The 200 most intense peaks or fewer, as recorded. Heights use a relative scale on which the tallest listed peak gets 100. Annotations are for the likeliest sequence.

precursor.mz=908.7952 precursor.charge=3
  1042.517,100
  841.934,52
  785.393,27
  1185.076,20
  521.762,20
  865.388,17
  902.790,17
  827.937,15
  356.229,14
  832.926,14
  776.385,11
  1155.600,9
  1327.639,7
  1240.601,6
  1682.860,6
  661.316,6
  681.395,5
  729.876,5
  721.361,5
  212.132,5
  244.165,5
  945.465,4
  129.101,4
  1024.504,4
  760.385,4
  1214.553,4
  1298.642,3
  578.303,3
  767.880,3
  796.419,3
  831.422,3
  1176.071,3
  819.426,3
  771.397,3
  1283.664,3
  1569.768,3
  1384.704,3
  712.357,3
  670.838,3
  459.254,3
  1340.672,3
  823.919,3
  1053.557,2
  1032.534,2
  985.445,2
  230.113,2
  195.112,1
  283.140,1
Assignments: 129.101 = y_1-H2O, 230.113 = internal TQ, 244.165 = y_2, 283.140 = internal PNA, 356.229 = b_3, 459.254 = y_4, 521.762 = y_10²⁺, 578.303 = y_11²⁺, 661.316 = y_6, 670.838 = b_12²⁺, 681.395 = b_6, 712.357 = b_13-H2O²⁺, 721.361 = b_13²⁺, 760.385 = y_7, 776.385 = b_14-H2O²⁺, 785.393 = b_14²⁺, 796.419 = b_7, 831.422 = y_8, 832.926 = b_15-H2O²⁺, 841.934 = b_15²⁺, 902.790 = parent-H2O³⁺, 945.465 = y_9, 1024.504 = y_10-H2O, 1032.534 = b_19²⁺, 1042.517 = y_10, 1053.557 = b_9, 1155.600 = y_11, 1176.071 = y_22-H2O²⁺, 1185.076 = y_22²⁺, 1240.601 = y_23-NH3²⁺, 1283.664 = y_12, 1298.642 = y_24²⁺, 1340.672 = b_12, 1384.704 = y_13, 1569.768 = b_14, 1682.860 = b_15
Call: KVQPEVDKETGETQIPNAVSDNTPK - very strong, 99%
Modifications: none
Calculated monoisotopic mass: 2723.3614 Da
Explained intensity: 85%
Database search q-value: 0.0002
Order taken from the database: V2-Q3, P4-V6, K8-E9, T10-E12, S20-D21, N22-T23, P24-K25

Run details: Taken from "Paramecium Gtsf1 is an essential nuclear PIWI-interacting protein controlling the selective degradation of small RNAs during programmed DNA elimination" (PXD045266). Material from Paramecium triaurelia was analysed. The digestion used trypsin. Acquisition instrument: LTQ Orbitrap Elite.